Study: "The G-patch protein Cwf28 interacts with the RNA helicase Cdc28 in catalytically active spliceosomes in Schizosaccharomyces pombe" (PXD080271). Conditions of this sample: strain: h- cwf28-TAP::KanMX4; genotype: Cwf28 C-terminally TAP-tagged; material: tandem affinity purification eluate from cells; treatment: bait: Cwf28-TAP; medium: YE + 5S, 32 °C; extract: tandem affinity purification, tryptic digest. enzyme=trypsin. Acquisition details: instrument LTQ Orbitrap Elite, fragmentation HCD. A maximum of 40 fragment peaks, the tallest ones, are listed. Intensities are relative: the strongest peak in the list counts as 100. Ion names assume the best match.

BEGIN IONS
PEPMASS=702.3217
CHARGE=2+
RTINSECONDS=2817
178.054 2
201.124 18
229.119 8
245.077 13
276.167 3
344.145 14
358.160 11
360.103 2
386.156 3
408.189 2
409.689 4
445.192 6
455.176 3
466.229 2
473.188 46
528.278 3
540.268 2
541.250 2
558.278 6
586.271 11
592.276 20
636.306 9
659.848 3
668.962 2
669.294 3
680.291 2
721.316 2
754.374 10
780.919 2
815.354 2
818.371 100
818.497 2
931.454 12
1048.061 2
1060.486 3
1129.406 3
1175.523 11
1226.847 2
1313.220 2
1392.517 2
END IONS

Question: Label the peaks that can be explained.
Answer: 408.19 [y3 +NM[Oxidation]K], 592.28 [y5 +PS], 721.32 [y6 +E], 818.37 [y7 +P], 409.69 [y7++], 931.45 [y8 +L], 466.23 [y8++], 1060.49 [y9 +E], 1175.52 [y10 +D], 229.12 [b2 +DI], 344.15 [b3 +D], 473.19 [b4 +E], 586.27 [b5 +L], 528.28 [y5-CH4SO], 754.37 [y7-CH4SO], 455.18 [b4-H2O], 201.12 [a2], 445.19 [a4], 558.28 [a5], 245.08 [int(DE)], 358.16 [int(IDE)]

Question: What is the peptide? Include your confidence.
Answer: DIDELPEPSNM[Oxidation]K [0.99]